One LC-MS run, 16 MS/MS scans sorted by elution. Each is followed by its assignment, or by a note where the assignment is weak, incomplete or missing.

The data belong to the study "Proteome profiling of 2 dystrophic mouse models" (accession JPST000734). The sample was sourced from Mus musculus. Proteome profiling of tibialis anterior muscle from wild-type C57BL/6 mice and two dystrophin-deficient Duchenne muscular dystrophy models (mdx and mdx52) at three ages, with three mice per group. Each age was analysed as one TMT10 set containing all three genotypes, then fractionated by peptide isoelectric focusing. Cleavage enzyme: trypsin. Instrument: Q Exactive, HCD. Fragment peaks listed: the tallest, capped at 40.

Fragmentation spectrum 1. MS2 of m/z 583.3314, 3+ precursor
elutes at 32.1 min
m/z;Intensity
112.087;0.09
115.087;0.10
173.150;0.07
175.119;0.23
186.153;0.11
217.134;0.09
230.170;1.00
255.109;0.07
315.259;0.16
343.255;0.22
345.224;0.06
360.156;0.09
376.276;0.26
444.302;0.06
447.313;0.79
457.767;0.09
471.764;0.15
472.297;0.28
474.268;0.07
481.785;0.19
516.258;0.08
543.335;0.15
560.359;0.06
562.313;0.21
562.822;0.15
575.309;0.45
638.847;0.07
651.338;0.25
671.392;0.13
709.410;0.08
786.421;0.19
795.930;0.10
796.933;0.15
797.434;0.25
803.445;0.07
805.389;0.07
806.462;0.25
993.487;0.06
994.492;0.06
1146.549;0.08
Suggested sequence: (tmt)-IEAQN(deam)RPFDAK(tmt)
Conf.: near certain
Could also be: none close
Mods: a TMT 6/10/11-plex tag on the N-terminus, deamidation on N5 and a TMT 6/10/11-plex tag on K11
Elemental formula: C72[13C]8H128N18[15N]2O23
Theoretical neutral mass: 1746.9670 Da
Precursor mass error: +3.1 ppm
Intensity explained: 63%
Protein: Myosin-2 (Myh2, G3UW82)
Residues: 25-35
Annotation: 376.276 = y1; 447.313 = y2; 709.410 = y4; 806.462 = y5; 481.785 = y6^2; 638.847 = y9^2; 343.255 = b1; 472.297 = b2; 543.335 = b3; 671.392 = b4; 786.421 = b5; 471.764 = b6^2; 651.338 = b9^2; 315.259 = a1; 444.302 = a2; 360.156 = internal-PFD; 516.258 = internal-N(deam)RPF; 112.087 = imm(R-NH3); 230.170 = tag ion

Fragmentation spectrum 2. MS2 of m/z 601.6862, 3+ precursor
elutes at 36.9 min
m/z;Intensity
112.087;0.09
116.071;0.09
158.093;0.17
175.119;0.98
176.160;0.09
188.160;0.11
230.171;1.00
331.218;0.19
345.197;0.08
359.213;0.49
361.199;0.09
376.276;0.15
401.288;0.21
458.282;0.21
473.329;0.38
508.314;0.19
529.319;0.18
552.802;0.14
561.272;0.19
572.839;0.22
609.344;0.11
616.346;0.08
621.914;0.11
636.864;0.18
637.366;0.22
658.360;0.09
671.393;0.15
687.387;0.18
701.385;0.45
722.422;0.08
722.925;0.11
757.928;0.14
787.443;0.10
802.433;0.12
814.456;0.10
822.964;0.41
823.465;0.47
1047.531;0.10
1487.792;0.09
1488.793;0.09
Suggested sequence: (tmt)-EVAEK(tmt)EQELLR isolated at M+1
Conf.: near certain
Could also be: none close
Mods: a TMT 6/10/11-plex tag on the N-terminus and a TMT 6/10/11-plex tag on K5
Elemental formula: C73[13C]8H138N18[15N]2O25
Theoretical neutral mass: 1801.0351 Da
Intensity explained: 62%
Protein: Guanylate-binding protein 9 (Gbp9, Q8BTS3)
Residues: 492-502
Annotation: 175.119 = y1; 401.288 = y3; 637.366 = y8^2; 722.422 = y10^2; 359.213 = b1; 458.282 = b2; 529.319 = b3; 658.360 = b4; 508.314 = b5^2; 572.839 = b6^2; 636.864 = b7^2; 701.385 = b8^2; 757.928 = b9^2; 158.093 = y1-NH3; 331.218 = a1; 687.387 = internal-AEK(tmt)E; 112.087 = imm(R-NH3); 230.171 = tag ion; 722.925 = y10^2 M+1

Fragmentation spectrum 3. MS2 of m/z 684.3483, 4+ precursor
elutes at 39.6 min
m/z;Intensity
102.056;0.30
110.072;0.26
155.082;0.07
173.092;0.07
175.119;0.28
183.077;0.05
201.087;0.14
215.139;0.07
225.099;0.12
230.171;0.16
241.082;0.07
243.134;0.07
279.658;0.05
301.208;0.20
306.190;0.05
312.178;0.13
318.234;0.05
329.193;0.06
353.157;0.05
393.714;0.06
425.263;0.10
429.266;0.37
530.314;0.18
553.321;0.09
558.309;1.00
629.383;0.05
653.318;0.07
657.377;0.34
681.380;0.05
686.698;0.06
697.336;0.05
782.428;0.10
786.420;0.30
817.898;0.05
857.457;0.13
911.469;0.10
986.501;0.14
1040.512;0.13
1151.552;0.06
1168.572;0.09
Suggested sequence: (tmt)-AQEVEAELLESHQEETQQLHR isolated at M+1
Conf.: near certain
Could also be: none close
Mods: a TMT 6/10/11-plex tag on the N-terminus
Elemental formula: C112[13C]4H186N33[15N]O42
Theoretical neutral mass: 2732.3568 Da
Intensity explained: 91%
Protein: Golgin subfamily A member 4 (Golga4, Q91VW5)
Residues: 2034-2054
Annotation: 175.119 = y1; 312.178 = y2; 425.263 = y3; 553.321 = y4; 681.380 = y5; 782.428 = y6; 911.469 = y7; 1040.512 = y8; 1168.572 = y9; 653.318 = y10^2; 817.898 = y13^2; 301.208 = b1; 429.266 = b2; 558.309 = b3; 657.377 = b4; 786.420 = b5; 857.457 = b6; 986.501 = b7; 1151.552 = y9-NH3; 530.314 = a3; 629.383 = a4; 173.092 = internal-EA-CO; 183.077 = internal-EA-H2O; 201.087 = internal-EA; 215.139 = internal-EL-CO; 225.099 = internal-SH; 243.134 = internal-EL; 353.157 = internal-SHQ; 102.056 = imm(E); 110.072 = imm(H); 230.171 = tag ion

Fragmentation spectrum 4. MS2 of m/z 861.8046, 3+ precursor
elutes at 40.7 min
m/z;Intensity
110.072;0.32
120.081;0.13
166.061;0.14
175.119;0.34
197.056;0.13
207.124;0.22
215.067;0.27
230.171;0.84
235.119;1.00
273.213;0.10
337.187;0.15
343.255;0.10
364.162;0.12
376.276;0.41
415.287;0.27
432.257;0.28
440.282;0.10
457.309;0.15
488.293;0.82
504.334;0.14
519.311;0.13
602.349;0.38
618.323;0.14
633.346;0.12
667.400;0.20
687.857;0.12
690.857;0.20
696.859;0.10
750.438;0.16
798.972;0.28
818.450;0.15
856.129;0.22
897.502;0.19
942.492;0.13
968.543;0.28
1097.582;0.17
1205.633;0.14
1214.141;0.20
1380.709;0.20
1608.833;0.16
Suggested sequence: (tmt)-ARPFPD(-h2o)GLAEDIDK(tmt)GEVSAR
Conf.: long shot
Could also be: (tmt)-ARPFPDGLAE(-h2o)DIDK(tmt)GEVSAR [long shot]
Positional isomers that this scan does not fully resolve.
Annotation for the leading candidate: 175.119 = y1; 432.257 = y4; 618.323 = y6; 488.293 = y7^2; 602.349 = y9^2; 457.309 = b2; 633.346 = b10^2; 1380.709 = b11; 690.857 = b11^2; 1608.833 = b13; 440.282 = b2-NH3; 273.213 = a1; 856.129 = parent-NH3^3; 120.081 = imm(F); 230.171 = tag ion

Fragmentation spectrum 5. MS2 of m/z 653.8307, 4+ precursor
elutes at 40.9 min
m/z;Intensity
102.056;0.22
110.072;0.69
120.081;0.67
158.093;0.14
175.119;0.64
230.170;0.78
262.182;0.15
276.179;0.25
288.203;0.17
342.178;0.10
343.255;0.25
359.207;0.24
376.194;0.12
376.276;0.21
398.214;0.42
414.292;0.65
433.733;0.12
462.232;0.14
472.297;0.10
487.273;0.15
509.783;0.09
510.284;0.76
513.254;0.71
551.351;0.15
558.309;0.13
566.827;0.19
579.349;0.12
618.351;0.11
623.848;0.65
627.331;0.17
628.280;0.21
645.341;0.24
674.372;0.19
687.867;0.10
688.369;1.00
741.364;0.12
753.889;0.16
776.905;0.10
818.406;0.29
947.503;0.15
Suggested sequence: (tmt)-LAHEDAEC(cam)EK(tmt)LM(ox)ELYER isolated at M+2
Conf.: likely
Could also be: none close
Annotation: 175.119 = y1; 343.255 = b1; 414.292 = b2; 551.351 = b3; 276.179 = b3^2; 398.214 = b5^2; 433.733 = b6^2; 158.093 = y1-NH3; 102.056 = imm(E); 110.072 = imm(H); 230.170 = tag ion

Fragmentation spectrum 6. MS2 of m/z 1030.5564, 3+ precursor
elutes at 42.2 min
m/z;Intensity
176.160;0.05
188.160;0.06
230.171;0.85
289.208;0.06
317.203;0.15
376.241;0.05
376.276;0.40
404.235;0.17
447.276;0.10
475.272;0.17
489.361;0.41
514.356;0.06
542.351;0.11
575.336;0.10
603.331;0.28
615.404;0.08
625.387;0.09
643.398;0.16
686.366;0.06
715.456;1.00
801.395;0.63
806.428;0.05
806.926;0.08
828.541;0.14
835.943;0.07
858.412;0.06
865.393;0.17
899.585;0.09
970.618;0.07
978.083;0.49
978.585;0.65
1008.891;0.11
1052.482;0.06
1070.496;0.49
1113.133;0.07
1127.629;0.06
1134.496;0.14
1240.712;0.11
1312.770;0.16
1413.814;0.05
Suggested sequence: (tmt)-SSAQM(ox)DGPDPSK(tmt)TPSASAALPELK(tmt) isolated at M+1
Conf.: near certain
Could also be: none close
Mods: a TMT 6/10/11-plex tag on the N-terminus, oxidation on M5, a TMT 6/10/11-plex tag on K12 and a TMT 6/10/11-plex tag on K24
Elemental formula: C124[13C]12H225N30[15N]3O45S
Theoretical neutral mass: 3087.6367 Da
Intensity explained: 90%
Protein: Nicotinamide/nicotinic acid mononucleotide adenylyltransferase 3 (Nmnat3, Q99JR6)
Residues: 107-130
Annotation: 376.276 = y1; 489.361 = y2; 715.456 = y4; 828.541 = y5; 899.585 = y6; 970.618 = y7; 1312.770 = y11; 1413.814 = y12; 978.083 = y15^2; 317.203 = b1; 404.235 = b2; 475.272 = b3; 603.331 = b4; 865.393 = b6; 1134.496 = b9; 686.366 = b5-CH4SO; 801.395 = b6-CH4SO; 858.412 = b7-CH4SO; 1070.496 = b9-CH4SO; 289.208 = a1; 376.241 = a2; 447.276 = a3; 575.336 = a4; 1008.891 = parent-CH4SO^3; 542.351 = internal-PSK(tmt); 643.398 = internal-PSK(tmt)T; 230.171 = tag ion; 978.585 = y15^2 M+1

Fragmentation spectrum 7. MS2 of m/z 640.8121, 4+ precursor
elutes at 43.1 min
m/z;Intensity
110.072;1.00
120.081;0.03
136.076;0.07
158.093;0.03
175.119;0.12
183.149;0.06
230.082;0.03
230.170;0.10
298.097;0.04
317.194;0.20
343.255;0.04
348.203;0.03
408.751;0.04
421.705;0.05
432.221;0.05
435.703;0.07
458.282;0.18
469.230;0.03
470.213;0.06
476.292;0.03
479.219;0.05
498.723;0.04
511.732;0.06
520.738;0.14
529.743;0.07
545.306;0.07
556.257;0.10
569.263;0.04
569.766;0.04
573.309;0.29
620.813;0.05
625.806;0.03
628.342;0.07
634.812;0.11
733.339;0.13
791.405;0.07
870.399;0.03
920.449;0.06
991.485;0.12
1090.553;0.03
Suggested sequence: (tmt)-LDN(deam)C(cam)HSTPLHVAEYM(ox)LDAAR isolated at M+1
Conf.: likely
Could also be: none close
Annotation: 175.119 = y1; 317.194 = y3; 432.221 = y4; 545.306 = y5; 343.255 = b1; 458.282 = b2; 573.309 = b3; 733.339 = b4; 870.399 = b5; 435.703 = b5^2; 479.219 = b6^2; 529.743 = b7^2; 634.812 = b9^2; 469.230 = b10^3; 158.093 = y1-NH3; 628.342 = y6-CH4SO; 791.405 = y7-CH4SO; 920.449 = y8-CH4SO; 991.485 = y9-CH4SO; 1090.553 = y10-CH4SO; 470.213 = b6-H2O^2; 520.738 = b7-H2O^2; 569.263 = b8-H2O^2; 625.806 = b9-H2O^2; 298.097 = internal-C(cam)H; 348.203 = internal-PLH; 110.072 = imm(H); 136.076 = imm(Y); 230.170 = tag ion; 569.766 = b8-H2O^2 M+1

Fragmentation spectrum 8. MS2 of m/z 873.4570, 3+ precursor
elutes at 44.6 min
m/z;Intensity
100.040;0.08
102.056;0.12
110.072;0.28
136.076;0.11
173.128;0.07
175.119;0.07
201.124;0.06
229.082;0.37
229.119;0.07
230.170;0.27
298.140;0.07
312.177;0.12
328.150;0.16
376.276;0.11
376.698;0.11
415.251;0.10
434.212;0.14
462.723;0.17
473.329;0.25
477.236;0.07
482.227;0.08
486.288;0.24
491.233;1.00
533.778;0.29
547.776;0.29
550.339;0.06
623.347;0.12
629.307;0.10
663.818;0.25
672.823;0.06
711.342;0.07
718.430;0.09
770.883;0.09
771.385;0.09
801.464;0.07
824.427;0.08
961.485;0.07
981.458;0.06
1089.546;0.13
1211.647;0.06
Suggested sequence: (tmt)-NAAHEDGGIYSLTVENP(ox)AGTK(tmt)
Conf.: long shot
Could also be: none close
Annotation: 376.276 = y1; 718.430 = y5; 415.251 = b2; 486.288 = b3; 623.347 = b4; 312.177 = b4^2; 376.698 = b5^2; 434.212 = b6^2; 462.723 = b7^2; 981.458 = b8; 491.233 = b8^2; 547.776 = b9^2; 629.307 = b10^2; 672.823 = b11^2; 482.227 = b8-H2O^2; 663.818 = b11-H2O^2; 770.883 = b13-H2O^2; 173.128 = internal-SL-CO; 201.124 = internal-SL; 229.119 = internal-VE; 102.056 = imm(E); 110.072 = imm(H); 136.076 = imm(Y); 230.170 = tag ion; 771.385 = b13-H2O^2 M+1

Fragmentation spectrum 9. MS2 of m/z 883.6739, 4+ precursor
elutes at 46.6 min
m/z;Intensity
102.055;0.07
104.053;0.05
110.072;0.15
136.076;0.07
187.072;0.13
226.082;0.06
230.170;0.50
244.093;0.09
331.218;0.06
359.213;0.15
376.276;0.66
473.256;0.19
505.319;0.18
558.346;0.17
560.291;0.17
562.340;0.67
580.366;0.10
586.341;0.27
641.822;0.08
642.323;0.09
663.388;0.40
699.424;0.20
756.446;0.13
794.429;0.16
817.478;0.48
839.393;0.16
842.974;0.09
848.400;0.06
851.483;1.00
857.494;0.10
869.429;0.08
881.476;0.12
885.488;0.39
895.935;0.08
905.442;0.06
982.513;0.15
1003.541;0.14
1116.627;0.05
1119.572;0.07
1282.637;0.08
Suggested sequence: (tmt)-HGVC(cam)WIHYPDGGSLVGEVNEDGEMTGEK(tmt) isolated at M+1
Conf.: likely
Could also be: (tmt)-HGVC(cam)WIHYPDGGSLVGEVN(deam)EDGEMTGEK(tmt) [long shot]
The 1 Da shift has two readings: isotope or deamidation.
Protein: Histone-lysine N-methyltransferase SETD7 (Setd7, Q8VHL1)
Residues: 116-143
Annotation for the leading candidate: 376.276 = y1; 505.319 = y2; 562.340 = y3; 663.388 = y4; 794.429 = y5; 869.429 = b5; 982.513 = b6; 1119.572 = b7; 560.291 = b7^2; 1282.637 = b8; 641.822 = b8^2; 848.400 = b13^2; 839.393 = b13-H2O^2; 895.935 = b14-H2O^2; 187.072 = internal-GE; 226.082 = internal-NE-H2O; 244.093 = internal-NE; 102.055 = imm(E); 104.053 = imm(M); 110.072 = imm(H); 136.076 = imm(Y); 230.170 = tag ion; 642.323 = b8^2 M+1

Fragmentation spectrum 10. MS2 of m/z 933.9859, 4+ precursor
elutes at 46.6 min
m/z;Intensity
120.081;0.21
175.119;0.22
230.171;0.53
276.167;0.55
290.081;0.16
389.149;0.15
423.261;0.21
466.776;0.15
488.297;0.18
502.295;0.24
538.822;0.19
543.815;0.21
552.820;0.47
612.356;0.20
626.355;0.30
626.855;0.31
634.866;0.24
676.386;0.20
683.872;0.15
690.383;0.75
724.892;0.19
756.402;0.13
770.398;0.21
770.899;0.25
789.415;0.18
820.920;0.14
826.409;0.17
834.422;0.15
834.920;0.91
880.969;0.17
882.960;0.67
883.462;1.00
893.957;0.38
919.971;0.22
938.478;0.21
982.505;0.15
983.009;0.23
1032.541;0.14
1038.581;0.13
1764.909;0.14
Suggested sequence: (tmt)-EK(tmt)ESATFQC(cam)EVAQPATEAAWFK(tmt)EETR isolated at M+2
Conf.: near certain
Could also be: none close
Mods: a TMT 6/10/11-plex tag on the N-terminus, a TMT 6/10/11-plex tag on K2, carbamidomethylation on C9 and a TMT 6/10/11-plex tag on K22
Elemental formula: C156[13C]12H259N38[15N]3O52S
Theoretical neutral mass: 3729.8917 Da
Intensity explained: 78%
Protein: Obscurin (Obscn, A2AAJ9)
Residues: 344-369
Annotation: 175.119 = y1; 276.167 = y2; 1038.581 = y6; 683.872 = y9^2; 1764.909 = y13; 882.960 = y13^2; 982.505 = y15^2; 423.261 = b3^2; 466.776 = b4^2; 502.295 = b5^2; 552.820 = b6^2; 626.355 = b7^2; 690.383 = b8^2; 770.398 = b9^2; 834.920 = b10^2; 919.971 = b12^2; 938.478 = y14-NH3^2; 543.815 = b6-H2O^2; 826.409 = b10-NH3^2; 290.081 = internal-C(cam)E; 389.149 = internal-C(cam)EV; 120.081 = imm(F); 230.171 = tag ion; 626.855 = b7^2 M+1; 770.899 = b9^2 M+1; 883.462 = y13^2 M+1; 983.009 = y15^2 M+1

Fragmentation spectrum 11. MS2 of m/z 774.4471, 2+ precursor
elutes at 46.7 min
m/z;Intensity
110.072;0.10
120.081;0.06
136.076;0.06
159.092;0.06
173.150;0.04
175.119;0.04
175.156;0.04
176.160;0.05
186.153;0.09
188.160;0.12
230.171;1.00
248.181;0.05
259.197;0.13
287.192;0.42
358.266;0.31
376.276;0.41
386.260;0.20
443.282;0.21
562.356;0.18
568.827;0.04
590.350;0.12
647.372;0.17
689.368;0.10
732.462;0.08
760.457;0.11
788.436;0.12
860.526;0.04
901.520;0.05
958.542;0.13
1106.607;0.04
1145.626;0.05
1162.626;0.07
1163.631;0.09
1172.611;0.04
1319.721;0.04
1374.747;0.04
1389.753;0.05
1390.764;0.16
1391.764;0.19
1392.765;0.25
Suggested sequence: (tmt)-GVGFGLVD(-h2o)SEK(tmt)
Conf.: toss-up
Could also be: (tmt)-GVGFGLVDS(-h2o)EK(tmt) [long shot]; (tmt)-GVGFGLVDSE(-h2o)K(tmt) [long shot]
Positional isomers that this scan does not fully resolve.
Protein: Calsequestrin-1 (Casq1, O09165)
Residues: 103-113
Annotation for the leading candidate: 376.276 = y1; 689.368 = y4; 788.436 = y5; 901.520 = y6; 958.542 = y7; 1162.626 = y9; 287.192 = b1; 386.260 = b2; 443.282 = b3; 590.350 = b4; 647.372 = b5; 760.457 = b6; 1172.611 = b10; 259.197 = a1; 358.266 = a2; 562.356 = a4; 732.462 = a6; 120.081 = imm(F); 230.171 = tag ion; 1163.631 = y9 M+1

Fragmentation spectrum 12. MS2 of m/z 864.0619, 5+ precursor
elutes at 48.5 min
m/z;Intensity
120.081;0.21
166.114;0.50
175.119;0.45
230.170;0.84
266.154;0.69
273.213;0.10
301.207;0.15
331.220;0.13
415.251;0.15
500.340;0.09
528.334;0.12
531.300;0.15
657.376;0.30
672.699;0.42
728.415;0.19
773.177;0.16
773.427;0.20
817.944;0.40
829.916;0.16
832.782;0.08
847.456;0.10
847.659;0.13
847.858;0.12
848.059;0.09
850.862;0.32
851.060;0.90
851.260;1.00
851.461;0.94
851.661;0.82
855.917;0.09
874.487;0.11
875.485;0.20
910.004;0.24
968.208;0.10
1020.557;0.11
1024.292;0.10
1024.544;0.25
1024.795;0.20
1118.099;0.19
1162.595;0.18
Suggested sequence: (tmt)-ANLEAFTADK(tmt)DIAITSDK(tmt)PAAAVGM(ox)AGSFTDAERR isolated at M+2
Conf.: likely
Could also be: (tmt)-ANLEAFTADK(tmt)DIAITSDK(tmt)P(ox)AAAVGMAGSFTDAERR isolated at M+2 [long shot]
Positional isomers that this scan does not fully resolve.
Protein: Kinesin-1 heavy chain (Kif5b, Q61768)
Residues: 385-419
Annotation for the leading candidate: 175.119 = y1; 331.220 = y2; 166.114 = y2^2; 531.300 = y4; 266.154 = y4^2; 301.207 = b1; 415.251 = b2; 528.334 = b3; 657.376 = b4; 728.415 = b5; 875.485 = b6; 1162.595 = b9; 817.944 = b11^2; 874.487 = b12^2; 910.004 = b13^2; 1118.099 = b17^2; 968.208 = b22^3; 273.213 = a1; 500.340 = a3; 850.862 = parent-CH4SO^5; 120.081 = imm(F); 230.170 = tag ion; 851.060 = parent-CH4SO^5 M+1; 851.260 = parent-CH4SO^5 M+2; 851.461 = parent-CH4SO^5 M+3

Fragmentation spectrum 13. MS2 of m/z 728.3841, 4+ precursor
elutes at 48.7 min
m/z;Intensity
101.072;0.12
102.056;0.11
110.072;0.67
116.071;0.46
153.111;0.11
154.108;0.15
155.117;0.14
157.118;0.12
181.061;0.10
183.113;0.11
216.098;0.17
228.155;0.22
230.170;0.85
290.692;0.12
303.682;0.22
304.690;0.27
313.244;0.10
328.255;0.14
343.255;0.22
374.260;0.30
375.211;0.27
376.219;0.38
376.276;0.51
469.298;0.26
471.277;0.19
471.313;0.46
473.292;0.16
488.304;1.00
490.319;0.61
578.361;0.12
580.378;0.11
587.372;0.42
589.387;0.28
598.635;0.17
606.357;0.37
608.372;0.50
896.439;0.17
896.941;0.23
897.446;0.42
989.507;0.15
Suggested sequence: (tmt)-IQHE(me)LEEAEERADIAESQVNK(tmt)
Conf.: long shot
Could also be: (tmt)-LQHE(me)LEEAEERADIAESQVNK(tmt) [long shot]
Leucine and isoleucine cannot be told apart here.
Annotation for the leading candidate: 376.276 = y1; 490.319 = y2; 589.387 = y3; 343.255 = b1; 471.313 = b2; 608.372 = b3; 304.690 = b3^2; 376.219 = b4^2; 897.446 = b13^2; 598.635 = b13^3; 989.507 = b15^2; 473.292 = y2-NH3; 580.378 = a3; 216.098 = internal-SQ; 101.072 = imm(Q); 102.056 = imm(E); 110.072 = imm(H); 230.170 = tag ion

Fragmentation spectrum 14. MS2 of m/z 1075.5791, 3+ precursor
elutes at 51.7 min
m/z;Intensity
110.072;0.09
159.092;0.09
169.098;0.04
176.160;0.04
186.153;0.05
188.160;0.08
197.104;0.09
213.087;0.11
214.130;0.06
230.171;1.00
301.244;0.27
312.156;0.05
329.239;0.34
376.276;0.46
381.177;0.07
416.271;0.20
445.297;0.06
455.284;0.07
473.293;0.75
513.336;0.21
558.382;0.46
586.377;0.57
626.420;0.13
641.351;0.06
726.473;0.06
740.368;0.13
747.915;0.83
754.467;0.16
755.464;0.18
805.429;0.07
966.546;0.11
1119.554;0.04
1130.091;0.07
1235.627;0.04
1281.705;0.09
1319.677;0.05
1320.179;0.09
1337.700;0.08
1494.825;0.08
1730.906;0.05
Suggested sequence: (tmt)-VSGLPAPDVSWYLN(deam)GRPVQSDELHK(tmt) isolated at M+1
Conf.: very likely
Could also be: none close
Mods: a TMT 6/10/11-plex tag on the N-terminus, deamidation on N14 and a TMT 6/10/11-plex tag on K25
Elemental formula: C140[13C]8H229N35[15N]2O43
Theoretical neutral mass: 3222.7079 Da
Intensity explained: 92%
Protein: Myotilin (Myot, Q9JIF9)
Residues: 271-295
Annotation: 376.276 = y1; 513.336 = y2; 626.420 = y3; 755.464 = y4; 1281.705 = y9; 641.351 = y9^2; 1494.825 = y11; 747.915 = y11^2; 805.429 = y12^2; 1235.627 = y19^2; 1319.677 = y21^2; 329.239 = b1; 416.271 = b2; 473.293 = b3; 586.377 = b4; 754.467 = b6; 966.546 = b8; 455.284 = b3-H2O; 301.244 = a1; 445.297 = a3; 558.382 = a4; 726.473 = a6; 169.098 = internal-PA; 213.087 = internal-PD; 214.130 = internal-GR; 312.156 = internal-PDV; 381.177 = internal-PAPD; 110.072 = imm(H); 159.092 = imm(W); 230.171 = tag ion; 1320.179 = y21^2 M+1

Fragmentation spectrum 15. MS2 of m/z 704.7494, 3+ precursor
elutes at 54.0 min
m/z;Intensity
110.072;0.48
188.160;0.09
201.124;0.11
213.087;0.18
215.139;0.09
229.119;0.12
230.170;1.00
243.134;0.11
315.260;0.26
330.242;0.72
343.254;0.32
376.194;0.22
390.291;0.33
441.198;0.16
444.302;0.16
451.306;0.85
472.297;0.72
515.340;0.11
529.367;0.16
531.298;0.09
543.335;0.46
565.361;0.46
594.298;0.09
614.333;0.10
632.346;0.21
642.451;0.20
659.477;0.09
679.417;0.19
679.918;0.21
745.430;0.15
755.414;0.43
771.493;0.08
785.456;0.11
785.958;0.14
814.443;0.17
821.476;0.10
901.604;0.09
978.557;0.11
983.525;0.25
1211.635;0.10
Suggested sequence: (tmt)-LEAPDIDLDLELR(me)K(tmt)
Conf.: very likely
Could also be: none close
Mods: a TMT 6/10/11-plex tag on the N-terminus, methylation on R13 and a TMT 6/10/11-plex tag on K14
Elemental formula: C89[13C]8H164N20[15N]2O29
Theoretical neutral mass: 2111.2244 Da
Precursor mass error: +0.9 ppm
Intensity explained: 79%
Annotation: 659.477 = y3; 330.242 = y3^2; 901.604 = y5; 451.306 = y5^2; 565.361 = y7^2; 679.417 = y9^2; 785.456 = y11^2; 343.254 = b1; 472.297 = b2; 543.335 = b3; 755.414 = b5; 983.525 = b7; 1211.635 = b9; 529.367 = y2-NH3; 642.451 = y3-NH3; 771.493 = y4-NH3; 315.260 = a1; 444.302 = a2; 515.340 = a3; 201.124 = internal-DI-CO; 213.087 = internal-PD; 215.139 = internal-LE-CO; 229.119 = internal-DI; 243.134 = internal-LE; 441.198 = internal-PDID; 230.170 = tag ion; 679.918 = y9^2 M+1; 785.958 = y11^2 M+1

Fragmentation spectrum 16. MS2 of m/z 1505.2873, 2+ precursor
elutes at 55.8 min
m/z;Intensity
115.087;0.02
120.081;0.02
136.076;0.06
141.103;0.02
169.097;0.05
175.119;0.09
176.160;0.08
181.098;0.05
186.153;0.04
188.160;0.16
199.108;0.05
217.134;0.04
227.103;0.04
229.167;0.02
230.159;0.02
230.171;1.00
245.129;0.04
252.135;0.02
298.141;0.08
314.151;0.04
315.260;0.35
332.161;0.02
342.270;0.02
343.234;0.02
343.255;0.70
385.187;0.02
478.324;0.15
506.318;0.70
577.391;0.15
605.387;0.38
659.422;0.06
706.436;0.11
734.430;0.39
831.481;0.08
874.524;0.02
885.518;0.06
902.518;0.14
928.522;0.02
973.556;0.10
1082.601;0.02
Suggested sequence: (tmt)-LYVEPAAPFSAPTYM(ox)PTPEAVSRIR isolated at M+1
Conf.: likely
Could also be: none close
Annotation: 175.119 = y1; 343.255 = b1; 506.318 = b2; 605.387 = b3; 734.430 = b4; 831.481 = b5; 902.518 = b6; 973.556 = b7; 315.260 = a1; 478.324 = a2; 577.391 = a3; 706.436 = a4; 874.524 = a6; 141.103 = internal-PA-CO; 169.097 = internal-PA; 181.098 = internal-PT-H2O; 199.108 = internal-PT; 217.134 = internal-PF-CO; 227.103 = internal-EP; 245.129 = internal-PF; 298.141 = internal-EPA; 314.151 = internal-PFS-H2O; 332.161 = internal-PFS; 120.081 = imm(F); 136.076 = imm(Y); 230.171 = tag ion